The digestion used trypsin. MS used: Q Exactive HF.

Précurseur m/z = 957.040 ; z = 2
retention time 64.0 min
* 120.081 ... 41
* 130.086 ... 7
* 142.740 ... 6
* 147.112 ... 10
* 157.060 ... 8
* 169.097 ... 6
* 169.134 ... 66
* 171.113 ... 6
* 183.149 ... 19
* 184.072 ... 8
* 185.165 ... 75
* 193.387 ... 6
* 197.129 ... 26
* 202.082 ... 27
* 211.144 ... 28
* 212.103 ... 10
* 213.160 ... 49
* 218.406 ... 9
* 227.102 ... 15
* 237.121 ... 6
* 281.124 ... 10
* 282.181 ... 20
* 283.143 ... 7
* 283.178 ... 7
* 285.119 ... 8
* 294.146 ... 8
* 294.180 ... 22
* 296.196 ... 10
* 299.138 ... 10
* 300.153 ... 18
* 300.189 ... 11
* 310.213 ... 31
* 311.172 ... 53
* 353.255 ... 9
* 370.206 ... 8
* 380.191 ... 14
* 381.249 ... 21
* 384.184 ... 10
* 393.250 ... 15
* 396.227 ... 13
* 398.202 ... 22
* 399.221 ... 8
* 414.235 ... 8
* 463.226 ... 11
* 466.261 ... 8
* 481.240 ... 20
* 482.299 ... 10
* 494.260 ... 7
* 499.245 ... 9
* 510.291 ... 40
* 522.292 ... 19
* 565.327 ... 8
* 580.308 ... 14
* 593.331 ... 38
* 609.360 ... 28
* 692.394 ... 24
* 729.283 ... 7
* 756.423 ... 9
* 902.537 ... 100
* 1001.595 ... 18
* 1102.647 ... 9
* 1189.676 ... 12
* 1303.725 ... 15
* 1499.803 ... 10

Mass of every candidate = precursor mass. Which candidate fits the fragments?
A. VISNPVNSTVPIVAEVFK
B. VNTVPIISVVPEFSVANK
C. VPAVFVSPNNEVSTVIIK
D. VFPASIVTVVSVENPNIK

Final answer: A, VISNPVNSTVPIVAEVFK. Counting the matched b and y ions gives 14 for A, 2 for B, 2 for C and 1 for D.

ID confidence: 99%
Interpreted peaks: imm F = 120.081, y1-NH3 = 130.086, y1 = 147.112, PV-CO internal = 169.134, VA internal = 171.113, PI-CO internal = 183.149, SN-H2O internal = 184.072, a2 = 185.165, PV internal = 197.129, SN internal = 202.082, PI internal = 211.144, NP internal = 212.103, b2 = 213.160, b3-H2O = 282.181, y2 = 294.180, VAE internal = 300.153, b3 = 300.189, VPI internal = 310.213, NPV internal = 311.172, PIVA internal = 381.249, y3 = 393.250, b4-H2O = 396.227, SNPV internal = 398.202, VAEV internal = 399.221, b4 = 414.235, b5-NH3 = 494.260, PIVAE internal = 510.291, y4 = 522.292, y5 = 593.331, PIVAEV internal = 609.360, y6 = 692.394, y8 = 902.537, y9 = 1001.595, y10 = 1102.647, y11 = 1189.676, y12 = 1303.725